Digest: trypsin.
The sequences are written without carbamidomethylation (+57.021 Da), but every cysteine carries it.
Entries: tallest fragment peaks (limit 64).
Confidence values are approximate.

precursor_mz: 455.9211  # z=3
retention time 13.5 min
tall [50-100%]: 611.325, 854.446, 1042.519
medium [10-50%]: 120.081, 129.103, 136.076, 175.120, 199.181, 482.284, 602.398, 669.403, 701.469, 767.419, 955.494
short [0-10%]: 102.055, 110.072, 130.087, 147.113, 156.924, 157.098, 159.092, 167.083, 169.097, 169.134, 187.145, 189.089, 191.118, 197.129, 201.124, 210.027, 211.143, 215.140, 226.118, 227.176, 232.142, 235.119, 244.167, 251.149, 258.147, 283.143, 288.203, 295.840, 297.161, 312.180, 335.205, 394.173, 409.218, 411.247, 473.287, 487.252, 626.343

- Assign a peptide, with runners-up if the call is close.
  ILPSTSGVEAVHR (very strong)

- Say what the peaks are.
  1042.519 [y10]; 854.446 [y8]; 611.325 [y5]; 767.419 [y7]; 482.284 [y4]; 955.494 [b10]; 129.103 [int. GV-CO]; 199.181 [a2]; 175.120 [y1]; 312.180 [y2]; 110.072 [immonium H]; 411.247 [y3]; 157.098 [int. GV]; 297.161 [y5-H2O++]; 227.176 [b2]; 211.143 [int. LP]; 102.055 [immonium E]; 189.089 [int. ST]

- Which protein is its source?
  Phosphoglycerate mutase family protein (BN1205_018260, A0A125YNC5, Toxoplasma gondii), residues 717 to 729.